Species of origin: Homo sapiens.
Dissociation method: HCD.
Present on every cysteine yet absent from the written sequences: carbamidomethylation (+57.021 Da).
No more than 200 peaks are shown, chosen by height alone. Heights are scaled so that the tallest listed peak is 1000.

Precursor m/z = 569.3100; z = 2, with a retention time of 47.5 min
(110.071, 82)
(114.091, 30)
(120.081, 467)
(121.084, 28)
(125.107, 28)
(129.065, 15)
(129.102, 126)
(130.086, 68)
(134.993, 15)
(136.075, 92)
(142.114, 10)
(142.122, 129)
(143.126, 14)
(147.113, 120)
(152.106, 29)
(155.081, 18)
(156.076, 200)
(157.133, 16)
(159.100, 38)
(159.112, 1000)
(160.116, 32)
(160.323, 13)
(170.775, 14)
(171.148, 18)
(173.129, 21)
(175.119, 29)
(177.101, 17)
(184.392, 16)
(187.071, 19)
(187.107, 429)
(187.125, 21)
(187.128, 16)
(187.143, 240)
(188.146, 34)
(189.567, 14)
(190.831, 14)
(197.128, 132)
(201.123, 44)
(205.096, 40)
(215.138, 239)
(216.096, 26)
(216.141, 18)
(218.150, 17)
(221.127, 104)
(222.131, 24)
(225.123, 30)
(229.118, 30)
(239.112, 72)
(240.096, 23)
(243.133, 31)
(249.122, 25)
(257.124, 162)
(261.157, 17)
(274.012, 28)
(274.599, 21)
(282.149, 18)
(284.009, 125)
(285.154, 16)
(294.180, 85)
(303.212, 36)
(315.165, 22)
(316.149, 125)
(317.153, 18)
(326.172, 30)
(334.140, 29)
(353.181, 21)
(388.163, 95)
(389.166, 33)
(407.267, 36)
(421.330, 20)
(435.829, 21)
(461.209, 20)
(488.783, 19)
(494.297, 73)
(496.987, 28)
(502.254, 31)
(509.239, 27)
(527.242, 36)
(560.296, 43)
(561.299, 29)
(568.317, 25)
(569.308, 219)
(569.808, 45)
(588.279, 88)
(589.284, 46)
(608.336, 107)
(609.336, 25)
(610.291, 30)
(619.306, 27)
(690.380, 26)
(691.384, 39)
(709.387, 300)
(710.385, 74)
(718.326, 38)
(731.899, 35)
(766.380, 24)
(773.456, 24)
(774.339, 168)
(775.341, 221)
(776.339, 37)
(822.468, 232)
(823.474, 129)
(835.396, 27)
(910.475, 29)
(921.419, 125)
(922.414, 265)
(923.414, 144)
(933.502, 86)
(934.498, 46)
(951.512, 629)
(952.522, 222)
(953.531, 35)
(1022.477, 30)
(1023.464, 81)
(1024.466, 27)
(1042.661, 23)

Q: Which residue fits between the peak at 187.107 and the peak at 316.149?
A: The peaks are 129.042 apart, matching glutamate (E) with residue mass 129.043.

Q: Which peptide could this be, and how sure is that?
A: SVELTNSLFK 99%

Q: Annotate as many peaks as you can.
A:
159.112 a_2
951.512 y_8
120.081 imm(F)
187.107 b_2
709.387 y_6
187.143 LT-CO internal
215.138 LT internal
822.468 y_7
952.522 y_8 13C
569.308 p^2+
197.128 LT-H2O internal
823.474 y_7 13C
129.102 y_1-H2O
316.149 b_3
147.113 y_1
608.336 y_5
933.502 y_8-H2O
294.180 y_2
710.385 y_6 13C
494.297 y_4
130.086 y_1-NH3
934.498 y_8-H2O 13C
569.808 p^2+ 13C
201.123 SL internal
407.267 y_3
953.531 y_8 13C2
188.146 LT-CO internal 13C
160.116 a_2 13C
243.133 EL internal
229.118 VE internal
225.123 EL-H2O internal
121.084 imm(F) 13C
216.096 TN internal
609.336 y_5 13C
315.165 NSL internal
173.129 SL-CO internal
317.153 b_3 13C
216.141 LT internal 13C
261.157 LF internal

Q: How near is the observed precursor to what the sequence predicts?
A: The calculated m/z equals 569.3111; accordingly, the error equals -2.0 ppm.

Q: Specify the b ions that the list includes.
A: b2 and b3.

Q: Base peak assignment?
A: For m/z 159.112, the assignment is a_2: the first 2 residues (SV), charge 1+, minus CO.